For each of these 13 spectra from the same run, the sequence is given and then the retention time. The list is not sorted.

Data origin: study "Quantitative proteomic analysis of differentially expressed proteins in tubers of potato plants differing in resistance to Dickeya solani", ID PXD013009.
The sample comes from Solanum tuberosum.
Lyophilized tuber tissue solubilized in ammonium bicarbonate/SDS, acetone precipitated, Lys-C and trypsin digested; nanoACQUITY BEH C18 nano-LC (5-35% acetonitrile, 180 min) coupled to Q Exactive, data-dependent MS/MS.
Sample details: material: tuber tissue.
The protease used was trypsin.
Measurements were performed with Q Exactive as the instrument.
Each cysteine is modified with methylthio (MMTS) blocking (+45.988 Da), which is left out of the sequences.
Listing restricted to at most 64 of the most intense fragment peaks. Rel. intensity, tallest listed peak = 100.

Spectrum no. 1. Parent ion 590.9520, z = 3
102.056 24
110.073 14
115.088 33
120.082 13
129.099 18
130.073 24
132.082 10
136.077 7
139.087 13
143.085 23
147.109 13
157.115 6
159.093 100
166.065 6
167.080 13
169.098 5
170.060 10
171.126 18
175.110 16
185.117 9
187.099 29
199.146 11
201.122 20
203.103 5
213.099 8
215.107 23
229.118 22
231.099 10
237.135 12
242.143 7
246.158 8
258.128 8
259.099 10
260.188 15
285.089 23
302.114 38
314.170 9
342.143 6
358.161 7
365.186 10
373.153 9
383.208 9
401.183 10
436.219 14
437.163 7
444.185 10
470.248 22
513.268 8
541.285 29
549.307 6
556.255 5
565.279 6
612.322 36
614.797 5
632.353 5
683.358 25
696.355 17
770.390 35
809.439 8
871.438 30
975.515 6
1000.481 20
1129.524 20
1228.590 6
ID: AAWDVVEETSAAASHAR (confidence 99%)
Ions assigned:
m/z 102.056: imm. E
m/z 110.073: imm. H
m/z 115.088: a2
m/z 159.093: imm. W
m/z 199.146: internal VV
m/z 201.122: internal VE-CO
m/z 203.103: internal ET-CO
m/z 229.118: internal VE
m/z 231.099: internal ET
m/z 246.158: y2
m/z 302.114: internal WD
m/z 314.170: internal DVV
m/z 358.161: internal VEE
m/z 373.153: internal AWD
m/z 401.183: internal WDV
m/z 436.219: y9++
m/z 444.185: b4
m/z 470.248: y4
m/z 541.285: y5
m/z 556.255: y11-H2O++
m/z 612.322: y6
m/z 614.797: y12++
m/z 683.358: y7
m/z 770.390: y8
m/z 871.438: y9
m/z 1000.481: y10
m/z 1129.524: y11
m/z 1228.590: y12
RT: 76.6 min

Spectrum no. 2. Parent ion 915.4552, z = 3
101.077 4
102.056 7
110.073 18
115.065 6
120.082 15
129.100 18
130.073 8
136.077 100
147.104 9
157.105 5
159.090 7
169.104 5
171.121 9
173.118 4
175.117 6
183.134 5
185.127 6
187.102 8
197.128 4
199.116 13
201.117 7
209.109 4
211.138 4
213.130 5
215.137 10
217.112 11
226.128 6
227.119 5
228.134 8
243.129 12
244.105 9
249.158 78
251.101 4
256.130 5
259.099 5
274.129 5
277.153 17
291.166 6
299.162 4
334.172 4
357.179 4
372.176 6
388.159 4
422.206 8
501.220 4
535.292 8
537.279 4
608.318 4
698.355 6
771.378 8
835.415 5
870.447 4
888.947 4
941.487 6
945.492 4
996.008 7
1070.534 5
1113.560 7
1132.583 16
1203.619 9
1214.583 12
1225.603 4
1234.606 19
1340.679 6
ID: YLGGESFTLADLHHAPSLHYLMGSK (confidence 99%)
Ions assigned:
m/z 102.056: imm. E
m/z 110.073: imm. H
m/z 120.082: imm. F
m/z 136.077: imm. Y
m/z 185.127: internal LA
m/z 197.128: internal TL-H2O
m/z 215.137: internal TL
m/z 228.134: internal LGG
m/z 249.158: a2
m/z 256.130: internal APS
m/z 277.153: b2
m/z 291.166: y3
m/z 334.172: b3
m/z 357.179: internal LGGE
m/z 422.206: y4
m/z 535.292: y5
m/z 698.355: y6
m/z 771.378: b14++
m/z 835.415: y7
m/z 888.947: y16++
m/z 945.492: y17++
m/z 996.008: y18++
m/z 1132.583: y10
m/z 1203.619: y11
m/z 1225.603: y23-H2O++
m/z 1234.606: y23++
m/z 1340.679: y12
RT: 100.7 min

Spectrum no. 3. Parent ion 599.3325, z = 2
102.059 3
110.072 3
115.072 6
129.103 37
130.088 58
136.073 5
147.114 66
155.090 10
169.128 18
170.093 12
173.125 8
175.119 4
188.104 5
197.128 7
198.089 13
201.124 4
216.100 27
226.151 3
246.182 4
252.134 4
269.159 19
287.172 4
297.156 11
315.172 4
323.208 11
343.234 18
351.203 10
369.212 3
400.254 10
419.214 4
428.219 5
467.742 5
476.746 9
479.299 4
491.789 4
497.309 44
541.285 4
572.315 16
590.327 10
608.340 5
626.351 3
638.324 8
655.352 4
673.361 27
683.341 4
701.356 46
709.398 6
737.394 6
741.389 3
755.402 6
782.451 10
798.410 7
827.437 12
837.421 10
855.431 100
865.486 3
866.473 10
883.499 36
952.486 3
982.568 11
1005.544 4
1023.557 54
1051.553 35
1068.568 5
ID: GGTVTREPGPVK (confidence 99%)
Ions assigned:
m/z 129.103: y1-H2O
m/z 130.088: y1-NH3
m/z 147.114: y1
m/z 188.104: a3
m/z 197.128: internal PV
m/z 198.089: b3-H2O
m/z 201.124: internal TV
m/z 216.100: b3
m/z 246.182: y2
m/z 252.134: internal PGP
m/z 297.156: b4-H2O
m/z 343.234: y3
m/z 351.203: internal PGPV
m/z 400.254: y4
m/z 419.214: b9-H2O++
m/z 428.219: b9++
m/z 467.742: b10-H2O++
m/z 476.746: b10++
m/z 491.789: y9++
m/z 497.309: y5
m/z 572.315: b6
m/z 590.327: p-H2O++
m/z 608.340: y6-H2O
m/z 626.351: y6
m/z 673.361: a7
m/z 683.341: b7-H2O
m/z 701.356: b7
m/z 782.451: y7
m/z 798.410: b8
m/z 827.437: a9
m/z 837.421: b9-H2O
m/z 855.431: b9
m/z 865.486: y8-H2O
m/z 866.473: y8-NH3
m/z 883.499: y8
m/z 952.486: b10
m/z 982.568: y9
m/z 1023.557: a11
m/z 1051.553: b11
RT: 22.8 min

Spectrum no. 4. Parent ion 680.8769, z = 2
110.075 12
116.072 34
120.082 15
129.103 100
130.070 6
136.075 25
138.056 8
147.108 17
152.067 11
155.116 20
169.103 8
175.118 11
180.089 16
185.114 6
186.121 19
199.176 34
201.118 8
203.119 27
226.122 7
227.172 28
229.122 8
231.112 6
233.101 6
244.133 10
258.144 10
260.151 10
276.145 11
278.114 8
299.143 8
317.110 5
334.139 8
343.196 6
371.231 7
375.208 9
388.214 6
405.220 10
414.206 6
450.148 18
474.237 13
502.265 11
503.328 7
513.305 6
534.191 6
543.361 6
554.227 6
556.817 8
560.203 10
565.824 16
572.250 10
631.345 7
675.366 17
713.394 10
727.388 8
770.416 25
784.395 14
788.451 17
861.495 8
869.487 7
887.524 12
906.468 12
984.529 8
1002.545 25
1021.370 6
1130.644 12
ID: VMKDVLGDKVEK (confidence 99%)
Ions assigned:
m/z 129.103: y1-H2O
m/z 203.119: a2
m/z 231.112: b2
m/z 258.144: y2-H2O
m/z 343.196: internal KDV
m/z 474.237: b4
m/z 556.817: y10-H2O++
m/z 565.824: y10++
m/z 631.345: y11++
m/z 675.366: y6
m/z 788.451: y7
m/z 887.524: y8
m/z 984.529: y9-H2O
m/z 1002.545: y9
m/z 1130.644: y10
RT: 34.7 min

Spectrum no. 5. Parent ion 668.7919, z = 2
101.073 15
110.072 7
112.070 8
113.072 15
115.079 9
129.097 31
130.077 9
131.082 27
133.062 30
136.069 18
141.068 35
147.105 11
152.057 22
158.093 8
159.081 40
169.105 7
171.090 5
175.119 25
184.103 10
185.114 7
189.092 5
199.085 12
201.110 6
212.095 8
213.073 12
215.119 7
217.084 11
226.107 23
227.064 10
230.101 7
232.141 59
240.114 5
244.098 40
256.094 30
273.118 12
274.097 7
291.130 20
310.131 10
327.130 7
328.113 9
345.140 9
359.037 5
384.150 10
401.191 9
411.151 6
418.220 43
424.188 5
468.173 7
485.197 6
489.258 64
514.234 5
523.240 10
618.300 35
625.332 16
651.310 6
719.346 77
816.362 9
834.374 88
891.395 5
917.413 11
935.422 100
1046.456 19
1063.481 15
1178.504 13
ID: GTDQTDTEAWGR (confidence 99%)
Ions assigned:
m/z 131.082: a2
m/z 141.068: b2-H2O
m/z 158.093: y1-NH3
m/z 175.119: y1
m/z 217.084: internal TD
m/z 232.141: y2
m/z 256.094: b3-H2O
m/z 327.130: internal TDQ-H2O
m/z 345.140: internal TDQ
m/z 384.150: b4-H2O
m/z 401.191: y3-NH3
m/z 418.220: y3
m/z 485.197: b5-H2O
m/z 489.258: y4
m/z 523.240: y9-H2O++
m/z 618.300: y5
m/z 719.346: y6
m/z 816.362: y7-H2O
m/z 834.374: y7
m/z 917.413: y8-H2O
m/z 935.422: y8
m/z 1046.456: y9-NH3
m/z 1063.481: y9
m/z 1178.504: y10
RT: 36.1 min

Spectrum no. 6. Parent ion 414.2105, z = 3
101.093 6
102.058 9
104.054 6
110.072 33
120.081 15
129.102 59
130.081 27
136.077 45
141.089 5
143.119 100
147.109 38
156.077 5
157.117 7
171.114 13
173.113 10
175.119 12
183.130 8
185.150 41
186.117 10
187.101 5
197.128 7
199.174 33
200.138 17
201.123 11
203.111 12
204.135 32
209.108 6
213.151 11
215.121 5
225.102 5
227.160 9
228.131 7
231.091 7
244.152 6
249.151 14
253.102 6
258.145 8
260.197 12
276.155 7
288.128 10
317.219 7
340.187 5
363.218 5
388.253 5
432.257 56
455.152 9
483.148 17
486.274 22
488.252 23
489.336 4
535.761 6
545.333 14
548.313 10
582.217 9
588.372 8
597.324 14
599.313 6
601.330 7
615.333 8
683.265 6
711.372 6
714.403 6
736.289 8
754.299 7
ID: GIDDDHVTALGK (confidence 99%)
Ions assigned:
m/z 110.072: imm. H
m/z 129.102: y1-H2O
m/z 143.119: a2
m/z 171.114: b2
m/z 186.117: y4-NH3++
m/z 204.135: y2
m/z 258.145: a3
m/z 317.219: y3
m/z 363.218: y7++
m/z 388.253: y4
m/z 483.148: internal DDDH
m/z 535.761: y10++
m/z 588.372: y6
RT: 40.5 min

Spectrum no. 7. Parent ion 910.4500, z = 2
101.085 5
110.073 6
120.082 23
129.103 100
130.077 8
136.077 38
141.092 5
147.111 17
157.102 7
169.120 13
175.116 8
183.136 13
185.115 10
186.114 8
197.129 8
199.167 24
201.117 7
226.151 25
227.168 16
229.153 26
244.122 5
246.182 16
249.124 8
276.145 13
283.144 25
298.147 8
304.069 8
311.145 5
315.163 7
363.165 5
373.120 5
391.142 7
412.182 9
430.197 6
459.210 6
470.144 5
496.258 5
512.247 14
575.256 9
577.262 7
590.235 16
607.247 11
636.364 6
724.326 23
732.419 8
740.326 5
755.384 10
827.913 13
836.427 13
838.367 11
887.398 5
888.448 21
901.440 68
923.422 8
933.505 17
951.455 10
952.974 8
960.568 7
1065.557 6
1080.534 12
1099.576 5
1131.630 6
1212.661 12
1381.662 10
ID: YFKGEDFPAENYIVK (confidence 99%)
Ions assigned:
m/z 120.082: imm. F
m/z 129.103: y1-H2O
m/z 136.077: imm. Y
m/z 147.111: y1
m/z 229.153: y2-NH3
m/z 246.182: y2
m/z 283.144: a2
m/z 311.145: b2
m/z 412.182: internal PAEN
m/z 430.197: internal KGED
m/z 496.258: b4
m/z 636.364: y5
m/z 740.326: b6
m/z 755.384: y13++
m/z 887.398: b7
m/z 901.440: p-H2O++
m/z 933.505: y8
m/z 1381.662: y12
RT: 78.9 min

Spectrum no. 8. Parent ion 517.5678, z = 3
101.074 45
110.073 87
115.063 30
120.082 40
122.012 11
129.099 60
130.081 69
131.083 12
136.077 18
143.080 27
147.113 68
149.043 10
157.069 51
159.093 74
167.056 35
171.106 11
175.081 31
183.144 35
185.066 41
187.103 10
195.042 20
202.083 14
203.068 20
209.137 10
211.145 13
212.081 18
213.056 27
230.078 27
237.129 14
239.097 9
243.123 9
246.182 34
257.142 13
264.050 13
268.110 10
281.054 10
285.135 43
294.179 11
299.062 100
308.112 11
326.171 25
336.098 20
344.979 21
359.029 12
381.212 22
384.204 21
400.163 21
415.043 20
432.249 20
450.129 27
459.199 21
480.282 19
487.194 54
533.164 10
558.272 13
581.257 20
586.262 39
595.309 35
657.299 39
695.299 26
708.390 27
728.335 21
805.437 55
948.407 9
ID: SDFHVAAQNCWVK (confidence 99%)
Ions assigned:
m/z 110.073: imm. H
m/z 120.082: imm. F
m/z 147.113: y1
m/z 159.093: imm. W
m/z 203.068: b2
m/z 246.182: y2
m/z 384.204: internal FHV
m/z 400.163: internal DFH
m/z 450.129: internal NCW
m/z 459.199: a4
m/z 487.194: b4
m/z 581.257: y4
m/z 586.262: b5
m/z 657.299: b6
m/z 695.299: y5
m/z 728.335: b7
m/z 948.407: y8-NH3
Further peaks fit a co-eluting peptide: DNPLDVSFK, charge 2, m/z 517.76; its peaks: b2 230.078, y2 294.179, y3 381.212, y4 480.282, y5 595.309, y6 708.390
RT: 76.5 min

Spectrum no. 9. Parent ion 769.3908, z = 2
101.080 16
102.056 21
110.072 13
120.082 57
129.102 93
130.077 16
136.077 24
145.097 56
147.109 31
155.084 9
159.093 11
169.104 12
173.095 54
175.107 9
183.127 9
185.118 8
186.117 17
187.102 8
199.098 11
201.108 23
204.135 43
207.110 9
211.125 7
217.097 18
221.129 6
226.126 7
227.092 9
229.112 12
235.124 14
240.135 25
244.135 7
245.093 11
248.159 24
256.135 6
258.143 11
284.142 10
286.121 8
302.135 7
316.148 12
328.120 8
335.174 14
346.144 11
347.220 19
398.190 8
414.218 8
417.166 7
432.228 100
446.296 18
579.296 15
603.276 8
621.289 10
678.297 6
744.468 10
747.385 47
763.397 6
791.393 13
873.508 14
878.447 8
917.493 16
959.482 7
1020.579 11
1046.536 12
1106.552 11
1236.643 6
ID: FSEKEGLPAFPMGK (confidence 99%)
Ions assigned:
m/z 102.056: imm. E
m/z 120.082: imm. F
m/z 129.102: y1-H2O
m/z 204.135: y2
m/z 207.110: a2
m/z 217.097: b2-H2O
m/z 286.121: internal PMG
m/z 335.174: y3
m/z 346.144: b3-H2O
m/z 414.218: y4-H2O
m/z 432.228: y4
m/z 579.296: y5
m/z 603.276: b5-H2O
m/z 621.289: b5
m/z 747.385: y7
m/z 763.397: a7
m/z 791.393: b7
m/z 917.493: y9
m/z 959.482: b9
m/z 1046.536: y10
m/z 1106.552: b10
RT: 75.9 min

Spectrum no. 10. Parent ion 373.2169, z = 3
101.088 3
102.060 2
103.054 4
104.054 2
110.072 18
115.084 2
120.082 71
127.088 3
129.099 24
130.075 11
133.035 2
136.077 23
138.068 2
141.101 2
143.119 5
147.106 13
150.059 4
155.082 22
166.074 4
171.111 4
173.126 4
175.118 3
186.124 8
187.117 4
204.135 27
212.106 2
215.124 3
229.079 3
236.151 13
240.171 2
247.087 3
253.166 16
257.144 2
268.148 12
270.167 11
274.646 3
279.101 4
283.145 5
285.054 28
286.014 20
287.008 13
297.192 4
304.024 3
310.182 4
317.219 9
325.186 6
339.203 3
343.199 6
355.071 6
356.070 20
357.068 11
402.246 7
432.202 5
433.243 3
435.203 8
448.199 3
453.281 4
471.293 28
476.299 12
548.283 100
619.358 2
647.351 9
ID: IRYDVPGLGK (confidence 99%)
Ions assigned:
m/z 127.088: b2-NH3++
m/z 136.077: imm. Y
m/z 186.124: y2-H2O
m/z 204.135: y2
m/z 236.151: y5++
m/z 253.166: b2-NH3
m/z 274.646: b4++
m/z 317.219: y3
m/z 325.186: internal PGLG
m/z 343.199: y7++
m/z 435.203: internal RYD
m/z 471.293: y5
m/z 548.283: b4
m/z 619.358: a5
m/z 647.351: b5
RT: 54.5 min

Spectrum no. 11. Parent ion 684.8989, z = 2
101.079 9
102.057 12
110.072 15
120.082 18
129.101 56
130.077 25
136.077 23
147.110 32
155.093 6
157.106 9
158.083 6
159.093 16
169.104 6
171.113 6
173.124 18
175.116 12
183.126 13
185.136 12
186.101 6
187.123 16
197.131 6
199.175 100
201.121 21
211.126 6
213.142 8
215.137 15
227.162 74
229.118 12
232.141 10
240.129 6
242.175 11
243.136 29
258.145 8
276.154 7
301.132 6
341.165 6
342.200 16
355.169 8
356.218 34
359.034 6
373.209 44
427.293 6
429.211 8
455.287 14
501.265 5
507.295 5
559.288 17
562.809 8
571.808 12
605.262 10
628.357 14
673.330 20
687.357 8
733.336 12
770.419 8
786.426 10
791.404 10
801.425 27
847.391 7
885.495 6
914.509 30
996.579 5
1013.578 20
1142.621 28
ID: ILEVLKNWPEK (confidence 99%)
Ions assigned:
m/z 102.057: imm. E
m/z 129.101: y1-H2O
m/z 147.110: y1
m/z 159.093: imm. W
m/z 258.145: y2-H2O
m/z 276.154: y2
m/z 342.200: internal LEV
m/z 356.218: b3
m/z 373.209: y3
m/z 427.293: a4
m/z 455.287: b4
m/z 507.295: y8++
m/z 559.288: y4
m/z 562.809: y9-H2O++
m/z 571.808: y9++
m/z 628.357: y10++
m/z 673.330: y5
m/z 801.425: y6
m/z 914.509: y7
m/z 996.579: b8
m/z 1013.578: y8
m/z 1142.621: y9
RT: 83.4 min

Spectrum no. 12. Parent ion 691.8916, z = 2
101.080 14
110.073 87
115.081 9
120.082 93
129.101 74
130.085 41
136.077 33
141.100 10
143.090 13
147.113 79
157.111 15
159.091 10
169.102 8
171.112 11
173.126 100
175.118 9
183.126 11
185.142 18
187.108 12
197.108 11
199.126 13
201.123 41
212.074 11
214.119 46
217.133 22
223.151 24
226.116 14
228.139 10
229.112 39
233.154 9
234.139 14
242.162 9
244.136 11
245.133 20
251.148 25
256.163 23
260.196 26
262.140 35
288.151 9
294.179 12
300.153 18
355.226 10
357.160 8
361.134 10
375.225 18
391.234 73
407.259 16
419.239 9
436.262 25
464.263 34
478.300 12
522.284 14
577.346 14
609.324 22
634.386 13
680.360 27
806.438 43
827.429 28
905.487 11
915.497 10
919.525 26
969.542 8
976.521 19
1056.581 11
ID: VNLHIGDGVAFLK (confidence 99%)
Ions assigned:
m/z 110.073: imm. H
m/z 120.082: imm. F
m/z 129.101: y1-H2O
m/z 130.085: y1-NH3
m/z 147.113: y1
m/z 214.119: b2
m/z 260.196: y2
m/z 407.259: y3
m/z 464.263: b4
m/z 478.300: y4
m/z 577.346: b5
m/z 634.386: y6
m/z 806.438: y8
m/z 905.487: b9
m/z 919.525: y9
m/z 976.521: b10
m/z 1056.581: y10
RT: 86.9 min

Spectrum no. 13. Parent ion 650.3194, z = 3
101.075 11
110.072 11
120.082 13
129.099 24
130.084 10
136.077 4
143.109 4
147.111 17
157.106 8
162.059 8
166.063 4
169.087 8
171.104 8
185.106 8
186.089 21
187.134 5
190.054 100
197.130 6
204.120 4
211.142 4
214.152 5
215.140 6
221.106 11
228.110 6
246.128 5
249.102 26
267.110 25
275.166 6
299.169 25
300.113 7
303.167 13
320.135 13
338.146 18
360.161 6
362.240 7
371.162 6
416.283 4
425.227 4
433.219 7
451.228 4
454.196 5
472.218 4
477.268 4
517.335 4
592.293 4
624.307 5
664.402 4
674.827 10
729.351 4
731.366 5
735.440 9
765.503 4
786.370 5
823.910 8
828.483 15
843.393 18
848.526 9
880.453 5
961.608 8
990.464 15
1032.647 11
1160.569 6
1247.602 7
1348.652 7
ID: (+42.01)-M(+15.99)IGQITSGLFGGHDDSKK (confidence 99%)
Ions assigned:
m/z 110.072: imm. H
m/z 120.082: imm. F
m/z 130.084: y1-NH3
m/z 147.111: y1
m/z 162.059: a1
m/z 186.089: internal GQ
m/z 190.054: b1
m/z 197.130: internal IT-H2O
m/z 215.140: internal IT
m/z 299.169: internal IGQ
m/z 360.161: b3
m/z 362.240: y3
m/z 477.268: y4
m/z 592.293: y5
m/z 624.307: y12++
m/z 674.827: y13++
m/z 729.351: y6
m/z 731.366: y14++
m/z 786.370: y7
m/z 823.910: y16++
m/z 843.393: y8
m/z 880.453: y17++
m/z 990.464: y9
m/z 1160.569: y11
m/z 1247.602: y12
m/z 1348.652: y13
RT: 95.2 min